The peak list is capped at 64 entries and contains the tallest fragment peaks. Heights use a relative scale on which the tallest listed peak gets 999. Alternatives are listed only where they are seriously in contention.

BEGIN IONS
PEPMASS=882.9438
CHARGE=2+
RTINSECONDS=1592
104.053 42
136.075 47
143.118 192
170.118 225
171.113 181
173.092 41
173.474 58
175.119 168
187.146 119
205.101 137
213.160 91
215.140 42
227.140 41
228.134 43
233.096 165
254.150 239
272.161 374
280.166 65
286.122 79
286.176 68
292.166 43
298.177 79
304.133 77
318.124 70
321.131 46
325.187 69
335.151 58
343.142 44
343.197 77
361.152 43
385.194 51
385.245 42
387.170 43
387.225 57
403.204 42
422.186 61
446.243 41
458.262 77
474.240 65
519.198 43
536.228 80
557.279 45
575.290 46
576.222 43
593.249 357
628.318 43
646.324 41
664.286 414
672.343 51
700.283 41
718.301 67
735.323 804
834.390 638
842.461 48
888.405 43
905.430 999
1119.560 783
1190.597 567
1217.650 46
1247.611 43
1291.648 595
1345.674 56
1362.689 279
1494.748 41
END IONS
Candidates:
- GITMATAK(+86.04)AVAAGNSC(+57.02)R 0.90
Chemical formula: C71H125N23O25S2; Precursor error: +4.1 ppm; Matched intensity: 86%; Cleavages seen: 15 of 16; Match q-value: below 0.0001; Residues whose order the peaks leave open: G1-I2
Explained peaks: immonium M (104.053) | a2 (143.118) | b2 (171.113) | int. AT (173.092) | y1 (175.119) | int. IT-CO (187.146) | int. TM-CO (205.101) | int. IT (215.140) | int. TM (233.096) | b3-H2O (254.150) | b3 (272.161) | int. TMA-H2O (286.122) | int. AK(+86.04) (286.176) | int. TMA (304.133) | y2-NH3 (318.124) | y2 (335.151) | b4-H2O (385.194) | int. K(+86.04)AV (385.245) | int. TAK(+86.04) (387.225) | b4 (403.204) | y3 (422.186) | a5 (446.243) | int. ATAK(+86.04) (458.262) | b5 (474.240) | y4-NH3 (519.198) | y4 (536.228) | b6-H2O (557.279) | b6 (575.290) | y5-NH3 (576.222) | y5 (593.249) | b7-H2O (628.318) | b7 (646.324) | y6 (664.286) | y7-NH3 (718.301) | y7 (735.323) | y8 (834.390) | y9-NH3 (888.405) | y9 (905.430) | y10 (1119.560) | y11 (1190.597) | y12 (1291.648) | y13 (1362.689)

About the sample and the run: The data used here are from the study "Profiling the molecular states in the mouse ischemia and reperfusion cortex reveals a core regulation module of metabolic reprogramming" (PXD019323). Source organism: Mus musculus. Protease: trypsin. Acquisition details: instrument Q Exactive Plus, fragmentation HCD.